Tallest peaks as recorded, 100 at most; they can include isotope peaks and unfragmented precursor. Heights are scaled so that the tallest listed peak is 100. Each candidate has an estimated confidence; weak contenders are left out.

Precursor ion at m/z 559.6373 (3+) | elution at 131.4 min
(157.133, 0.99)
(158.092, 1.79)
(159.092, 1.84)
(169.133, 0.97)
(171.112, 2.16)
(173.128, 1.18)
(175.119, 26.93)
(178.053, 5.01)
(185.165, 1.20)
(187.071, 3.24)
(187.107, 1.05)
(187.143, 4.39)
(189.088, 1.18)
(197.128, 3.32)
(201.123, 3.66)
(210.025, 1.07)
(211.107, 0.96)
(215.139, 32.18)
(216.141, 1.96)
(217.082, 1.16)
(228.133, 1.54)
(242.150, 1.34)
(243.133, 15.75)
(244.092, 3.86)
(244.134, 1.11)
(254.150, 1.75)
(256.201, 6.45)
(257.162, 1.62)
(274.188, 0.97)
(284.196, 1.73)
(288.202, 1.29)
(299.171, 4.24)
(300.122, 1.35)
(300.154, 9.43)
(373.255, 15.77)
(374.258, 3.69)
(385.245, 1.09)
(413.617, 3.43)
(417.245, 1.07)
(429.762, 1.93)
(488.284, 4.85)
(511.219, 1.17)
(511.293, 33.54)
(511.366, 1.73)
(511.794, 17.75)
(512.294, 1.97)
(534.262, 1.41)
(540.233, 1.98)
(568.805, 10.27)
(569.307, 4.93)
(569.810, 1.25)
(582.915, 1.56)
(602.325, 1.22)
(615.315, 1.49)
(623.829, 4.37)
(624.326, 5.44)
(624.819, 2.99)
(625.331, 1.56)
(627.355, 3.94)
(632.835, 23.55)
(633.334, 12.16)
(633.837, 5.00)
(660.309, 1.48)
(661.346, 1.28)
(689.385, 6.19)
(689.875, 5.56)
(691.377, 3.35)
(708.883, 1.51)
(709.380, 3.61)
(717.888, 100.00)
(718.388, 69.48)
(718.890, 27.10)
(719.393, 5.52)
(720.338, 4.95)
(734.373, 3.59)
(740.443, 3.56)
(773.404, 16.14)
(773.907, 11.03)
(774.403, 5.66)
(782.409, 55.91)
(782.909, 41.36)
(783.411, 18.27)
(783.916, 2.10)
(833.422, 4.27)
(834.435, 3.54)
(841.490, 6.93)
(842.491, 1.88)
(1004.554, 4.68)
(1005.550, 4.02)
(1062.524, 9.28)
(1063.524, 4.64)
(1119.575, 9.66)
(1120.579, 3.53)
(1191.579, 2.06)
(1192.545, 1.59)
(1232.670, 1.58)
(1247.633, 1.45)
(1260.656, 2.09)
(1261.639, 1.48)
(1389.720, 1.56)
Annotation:
m/z 158.092: y1-17
m/z 171.112: int(GL)
m/z 175.119: y1
m/z 187.071: int(EG)
m/z 215.139: a2
m/z 216.141: a2 isotope
m/z 242.150: int(LQ)
m/z 243.133: b2
m/z 244.092: int(QD)
m/z 257.162: y2-17
m/z 274.188: y2
m/z 299.171: int(GLQ)
m/z 300.154: b3
m/z 373.255: y3
m/z 374.258: y3 isotope
m/z 429.762: y7^2+
m/z 488.284: y4
m/z 511.293: y8^2+
m/z 511.794: y8^2+ isotope
m/z 512.294: y8^2+ 2nd isotope
m/z 568.805: y9^2+
m/z 569.307: y9^2+ isotope
m/z 569.810: y9^2+ 2nd isotope
m/z 623.829: y10-18^2+
m/z 624.326: y10-17^2+
m/z 627.355: y5-17
m/z 632.835: y10^2+
m/z 633.334: y10^2+ isotope
m/z 633.837: y10^2+ 2nd isotope
m/z 689.385: y11^2+
m/z 708.883: y12-18^2+
m/z 709.380: y12-17^2+
m/z 717.888: y12^2+
m/z 718.388: y12^2+ isotope
m/z 718.890: y12^2+ 2nd isotope
m/z 719.393: y12^2+ 3rd isotope
m/z 740.443: y6-17
m/z 773.404: y13-18^2+
m/z 773.907: y13-18^2+ isotope
m/z 774.403: y13-18^2+ 2nd isotope
m/z 782.409: y13^2+
m/z 782.909: y13^2+ isotope
m/z 783.411: y13^2+ 2nd isotope
m/z 783.916: y13^2+ 3rd isotope
m/z 841.490: y7-17
m/z 842.491: y7-17 isotope
m/z 1004.554: y8-17
m/z 1005.550: y8-17 isotope
m/z 1119.575: y9-17
m/z 1120.579: y9-17 isotope
m/z 1247.633: y10-17
Hits:
#1 IEGLQDYTIRDVVR	firm, 99%
Elemental formula: C73H121N21O24
Theoretical neutral mass: 1675.8893 Da
Explained intensity: 85%
Backbone bonds with an ion: 11 of 13
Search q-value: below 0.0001
Protein: LOC72520 protein (LOC72520, Q811J2)
Location: 460-473

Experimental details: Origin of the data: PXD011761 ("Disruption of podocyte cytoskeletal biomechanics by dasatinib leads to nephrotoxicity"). The sample derives from Mus musculus. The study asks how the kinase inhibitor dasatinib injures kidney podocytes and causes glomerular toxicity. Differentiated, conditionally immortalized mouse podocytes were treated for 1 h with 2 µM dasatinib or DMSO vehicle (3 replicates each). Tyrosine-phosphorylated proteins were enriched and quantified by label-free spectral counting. The sample: strain: conditionally immortalized mouse podocyte line; material: differentiated podocytes (cultured cells); treatment: dasatinib; dose: 2 µM; time: 1 h treatment; extract: phosphotyrosine immunoprecipitation, in-gel trypsin digest. The proteins had been digested by trypsin. Spectra from Q Exactive.